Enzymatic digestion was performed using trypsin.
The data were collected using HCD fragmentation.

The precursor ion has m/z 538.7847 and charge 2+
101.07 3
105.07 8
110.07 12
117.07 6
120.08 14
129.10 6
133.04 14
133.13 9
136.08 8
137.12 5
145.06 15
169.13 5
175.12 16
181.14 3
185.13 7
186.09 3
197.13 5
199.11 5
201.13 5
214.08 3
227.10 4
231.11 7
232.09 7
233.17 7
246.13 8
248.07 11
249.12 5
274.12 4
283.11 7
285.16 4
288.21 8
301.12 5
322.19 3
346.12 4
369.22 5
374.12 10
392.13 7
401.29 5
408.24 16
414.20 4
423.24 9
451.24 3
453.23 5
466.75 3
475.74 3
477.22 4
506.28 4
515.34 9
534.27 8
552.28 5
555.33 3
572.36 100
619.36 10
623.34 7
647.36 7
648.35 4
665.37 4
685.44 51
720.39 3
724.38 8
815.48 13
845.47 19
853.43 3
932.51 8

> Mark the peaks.
y1 +R (175.12), y2 +I (288.21), y3 +L (401.29), y4 +N (515.34), y5 +G (572.36), y6 +I (685.44), y7 +C(cam) (845.47), y7^2 (423.24), y8 +S (932.51), b2 +SG (145.06), b3 +S (232.09), b4 +C(cam) (392.13), y5-17 (555.33), b3-18 (214.08), b4-18 (374.12), a2 (117.07), internal-C(cam)I-28 (246.13), internal-SC(cam) (248.07), internal-C(cam)I (274.12), internal-IGN (285.16), imm. C(cam) (133.04)

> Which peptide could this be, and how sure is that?
SGSC(cam)IGNLIR
Estimated confidence: 99%

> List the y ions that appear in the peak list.
y1, y2, y3, y4, y5, y6, y7 and y8.